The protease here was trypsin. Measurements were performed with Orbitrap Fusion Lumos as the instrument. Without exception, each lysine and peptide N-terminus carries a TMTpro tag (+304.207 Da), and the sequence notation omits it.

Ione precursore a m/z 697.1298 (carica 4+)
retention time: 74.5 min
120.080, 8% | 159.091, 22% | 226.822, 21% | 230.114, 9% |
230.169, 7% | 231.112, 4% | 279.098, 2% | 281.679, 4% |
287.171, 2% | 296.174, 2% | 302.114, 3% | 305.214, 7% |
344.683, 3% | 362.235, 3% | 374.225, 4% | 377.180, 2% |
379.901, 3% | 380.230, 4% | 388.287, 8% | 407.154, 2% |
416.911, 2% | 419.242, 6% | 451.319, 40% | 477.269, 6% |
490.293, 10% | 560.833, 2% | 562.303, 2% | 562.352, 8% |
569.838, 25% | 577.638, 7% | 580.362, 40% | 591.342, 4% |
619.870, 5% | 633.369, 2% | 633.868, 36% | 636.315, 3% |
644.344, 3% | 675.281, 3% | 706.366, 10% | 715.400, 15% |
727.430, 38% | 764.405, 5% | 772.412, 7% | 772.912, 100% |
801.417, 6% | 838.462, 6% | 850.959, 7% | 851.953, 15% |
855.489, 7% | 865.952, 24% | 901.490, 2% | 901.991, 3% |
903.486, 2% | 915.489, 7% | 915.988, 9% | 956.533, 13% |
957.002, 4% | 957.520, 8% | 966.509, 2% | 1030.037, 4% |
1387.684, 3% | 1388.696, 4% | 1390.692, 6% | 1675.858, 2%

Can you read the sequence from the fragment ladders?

Since the precursor at m/z 697.1298 has charge 4+, its neutral mass is 2784.490 Da.

y series, reading in from the C-terminus, initial value water plus a proton (19.018):
y1 451.319: +432.301 = K(+304.21)
y2 580.362: +129.043 = E
y3 727.430: +147.068 = F
y4 855.489: +128.059 = Q
y5 956.533: +101.044 = T
Whole peptide (MH+) minus the last y ion: 1828.96 = an unread stretch

b series from the N-terminal end, starting value H+ (1.007):
b1 362.235: +361.228 = G with the terminal +304.21
b2 490.293: +128.058 = Q
b3 591.342: +101.049 = T
b4 706.366: +115.024 = D

Between the cleavages of b 706.366 and y 956.533, by the precursor mass: 1123.61 = an unread stretch

These steps get as far as GQTD[1123.61 Da]TQFEK, leaving the gaps open.

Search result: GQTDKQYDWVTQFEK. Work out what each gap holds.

The gap of 1123.61 is K[TMTpro]QYDWV, calculated 1123.599.
Whole peptide: calculated 2784.490 Da, measured 2784.490.

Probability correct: 99%
Peaks accounted for: b8²⁺ 772.91 | y2 580.36 | y1 451.32 | y3 727.43 | b6²⁺ 633.87 | b5²⁺ 569.84 | b9²⁺ 865.95 | W immonium 159.09 | b7²⁺ 715.40 | y5 956.53 | b2 490.29 | b4 706.37 | b10²⁺ isotope 915.99 | QT internal 230.11 | F immonium 120.08 | y2-H2O 562.35 | cleaved tag 305.21 | b10²⁺ 915.49 | y4 855.49 | y4-NH3 838.46 | y4-H2O²⁺ 419.24 | b8-NH3²⁺ 764.41 | b11-H2O²⁺ 957.00 | y2-H2O²⁺ 281.68 | b12²⁺ 1030.04 | b3 591.34 | DW internal 302.11 | b1 362.24 | QYD internal 407.15 | b5-H2O²⁺ 560.83 | TQF internal 377.18 | YD internal 279.10